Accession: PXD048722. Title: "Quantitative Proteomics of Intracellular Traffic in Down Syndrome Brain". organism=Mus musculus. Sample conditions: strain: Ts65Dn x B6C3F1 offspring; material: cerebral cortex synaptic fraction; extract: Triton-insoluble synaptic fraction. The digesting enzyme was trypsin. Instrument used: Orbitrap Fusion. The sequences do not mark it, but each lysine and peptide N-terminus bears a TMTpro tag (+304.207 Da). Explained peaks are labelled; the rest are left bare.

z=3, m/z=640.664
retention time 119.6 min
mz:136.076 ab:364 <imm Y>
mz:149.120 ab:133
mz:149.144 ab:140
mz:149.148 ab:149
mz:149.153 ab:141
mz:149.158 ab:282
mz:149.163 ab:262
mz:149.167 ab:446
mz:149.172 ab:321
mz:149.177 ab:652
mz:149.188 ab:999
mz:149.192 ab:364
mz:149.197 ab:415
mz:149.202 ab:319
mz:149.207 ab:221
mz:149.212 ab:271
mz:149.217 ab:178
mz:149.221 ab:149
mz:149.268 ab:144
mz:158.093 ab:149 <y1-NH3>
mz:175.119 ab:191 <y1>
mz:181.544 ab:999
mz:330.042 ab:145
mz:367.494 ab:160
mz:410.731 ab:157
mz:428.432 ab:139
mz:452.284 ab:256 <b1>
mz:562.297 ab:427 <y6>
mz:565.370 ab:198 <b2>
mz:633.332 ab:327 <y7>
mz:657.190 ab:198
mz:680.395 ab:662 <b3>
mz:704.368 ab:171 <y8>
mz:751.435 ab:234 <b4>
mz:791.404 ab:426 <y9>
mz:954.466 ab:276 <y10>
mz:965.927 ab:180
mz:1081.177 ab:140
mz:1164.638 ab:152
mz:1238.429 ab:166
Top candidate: FLDASQYSAAGGSSVR, firm, 99%
PTMs: only the fixed ones; Formula: C77[13C]7H131N21[15N]2O28; Theoretical neutral mass: 1918.9709 Da; Taxon: Mus musculus; Order taken from the database: S5-Q6, G11-V15